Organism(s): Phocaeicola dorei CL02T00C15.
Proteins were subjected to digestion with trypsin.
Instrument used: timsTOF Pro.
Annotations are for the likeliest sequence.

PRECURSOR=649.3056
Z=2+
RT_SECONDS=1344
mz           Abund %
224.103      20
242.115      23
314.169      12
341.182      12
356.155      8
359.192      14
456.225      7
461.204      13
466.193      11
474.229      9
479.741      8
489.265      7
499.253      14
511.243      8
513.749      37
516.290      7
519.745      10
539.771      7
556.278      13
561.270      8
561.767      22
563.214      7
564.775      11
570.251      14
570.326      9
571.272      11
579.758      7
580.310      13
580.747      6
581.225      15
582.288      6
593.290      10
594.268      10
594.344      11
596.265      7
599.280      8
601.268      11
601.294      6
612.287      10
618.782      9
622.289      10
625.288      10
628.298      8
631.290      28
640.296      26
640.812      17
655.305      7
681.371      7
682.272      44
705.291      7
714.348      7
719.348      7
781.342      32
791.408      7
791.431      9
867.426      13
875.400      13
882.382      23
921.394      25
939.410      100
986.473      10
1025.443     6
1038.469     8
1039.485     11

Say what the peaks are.
y4+ (466.19), y5+ (581.23), y6+ (682.27), y7+ (781.34), y8+ (882.38), y9+ (939.41), y10+ (1038.47), y10++ (519.75), b4+ (359.19), y5-H2O+ (563.21), y9-H2O+ (921.39), y9-H2O++ (461.20), b3-H2O+ (242.12), b4-H2O+ (341.18), b6-H2O+ (499.25), precursor-H2O++ (640.30)

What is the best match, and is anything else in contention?
GTTVGTVTDM[Oxidation]DGK
Probability correct: 99%

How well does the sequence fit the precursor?
The mass error is +7.6 ppm, as the calculated m/z is 649.3006.

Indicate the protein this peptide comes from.
TonB-dependent receptor (RVH45_12800, A0AAE4S272), residues 48 to 60 (not unique: other genes encoding it, 11).

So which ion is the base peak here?
That peak, m/z 939.410, is y9+: the last 9 residues (GTVTDMDGK), charge 1+.